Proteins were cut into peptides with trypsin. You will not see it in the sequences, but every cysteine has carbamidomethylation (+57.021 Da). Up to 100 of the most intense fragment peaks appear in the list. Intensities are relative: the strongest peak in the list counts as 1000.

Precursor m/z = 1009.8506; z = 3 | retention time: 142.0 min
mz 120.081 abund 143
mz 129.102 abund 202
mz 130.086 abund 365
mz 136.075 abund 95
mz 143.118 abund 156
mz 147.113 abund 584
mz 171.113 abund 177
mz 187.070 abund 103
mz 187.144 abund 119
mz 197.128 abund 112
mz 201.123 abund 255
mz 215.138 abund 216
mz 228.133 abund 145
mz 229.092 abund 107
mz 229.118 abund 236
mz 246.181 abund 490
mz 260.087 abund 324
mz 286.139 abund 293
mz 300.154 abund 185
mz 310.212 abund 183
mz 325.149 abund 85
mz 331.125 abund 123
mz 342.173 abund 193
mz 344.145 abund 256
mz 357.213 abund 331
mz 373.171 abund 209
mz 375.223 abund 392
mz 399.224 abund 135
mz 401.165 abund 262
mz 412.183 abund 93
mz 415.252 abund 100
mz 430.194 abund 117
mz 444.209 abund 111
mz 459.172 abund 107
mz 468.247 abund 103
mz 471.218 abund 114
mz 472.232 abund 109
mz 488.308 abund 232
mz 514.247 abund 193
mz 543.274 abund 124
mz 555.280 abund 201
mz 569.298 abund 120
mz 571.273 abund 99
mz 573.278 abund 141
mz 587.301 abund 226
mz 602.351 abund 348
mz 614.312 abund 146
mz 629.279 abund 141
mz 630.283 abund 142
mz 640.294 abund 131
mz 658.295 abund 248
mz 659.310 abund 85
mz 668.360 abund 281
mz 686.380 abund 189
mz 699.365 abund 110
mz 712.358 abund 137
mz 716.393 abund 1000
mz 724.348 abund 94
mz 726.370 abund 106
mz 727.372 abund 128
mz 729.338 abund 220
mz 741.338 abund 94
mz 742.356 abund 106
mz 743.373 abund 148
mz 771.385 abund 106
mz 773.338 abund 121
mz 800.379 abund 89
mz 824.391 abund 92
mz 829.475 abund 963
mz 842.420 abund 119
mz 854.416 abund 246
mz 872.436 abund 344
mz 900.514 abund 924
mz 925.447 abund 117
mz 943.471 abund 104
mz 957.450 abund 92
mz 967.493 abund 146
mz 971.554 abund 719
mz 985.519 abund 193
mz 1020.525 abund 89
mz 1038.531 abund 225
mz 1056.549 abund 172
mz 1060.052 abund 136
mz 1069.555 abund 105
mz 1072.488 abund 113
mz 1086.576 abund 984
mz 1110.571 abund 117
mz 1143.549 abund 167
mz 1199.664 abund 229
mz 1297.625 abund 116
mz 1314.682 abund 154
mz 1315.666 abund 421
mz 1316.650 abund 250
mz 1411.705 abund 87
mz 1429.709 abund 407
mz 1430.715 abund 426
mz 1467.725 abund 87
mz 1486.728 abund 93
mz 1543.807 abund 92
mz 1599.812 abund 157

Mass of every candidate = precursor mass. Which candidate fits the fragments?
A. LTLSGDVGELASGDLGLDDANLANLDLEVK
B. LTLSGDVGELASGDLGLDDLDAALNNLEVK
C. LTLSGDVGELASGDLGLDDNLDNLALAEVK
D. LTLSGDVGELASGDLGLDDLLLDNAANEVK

Answer: B
Matching b and y ions: 15 for A, 21 for B, 14 for C and 15 for D.

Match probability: 99%
Fragment ions: 129.102 y(1)-18, 130.086 y(1)-17, 143.118 internal LG-28, 147.113 y(1), 171.113 internal LG, 187.070 internal GE, 187.144 a(2), 197.128 b(2)-18, 201.123 internal LS, 215.138 b(2), 228.133 internal LN, 229.092 internal NN, 229.118 internal DL, 246.181 y(2), 260.087 internal SGD, 286.139 internal VGE, 300.154 internal GEL, 310.212 b(3)-18, 331.125 internal ASGD, 344.145 internal LDD, 357.213 y(3)-18, 373.171 internal LSGD, 375.223 y(3), 399.224 internal VGEL, 401.165 internal DVGE, 415.252 b(4), 459.172 internal DDLD, 471.218 internal NNLE, 488.308 y(4), 569.298 b(6)-18, 587.301 b(6), 602.351 y(5), 668.360 b(7)-18, 686.380 b(7), 699.365 y(6)-17, 716.393 y(6), 829.475 y(7), 854.416 b(9)-18, 872.436 b(9), 900.514 y(8), 967.493 b(10)-18, 971.554 y(9), 985.519 b(10), 1038.531 b(11)-18, 1056.549 b(11), 1069.555 y(10)-17, 1086.576 y(10), 1199.664 y(11), 1297.625 b(14)-18, 1314.682 y(12), 1411.705 y(13)-18, 1429.709 y(13), 1430.715 y(13)+i, 1467.725 b(16)-18, 1599.812 y(15)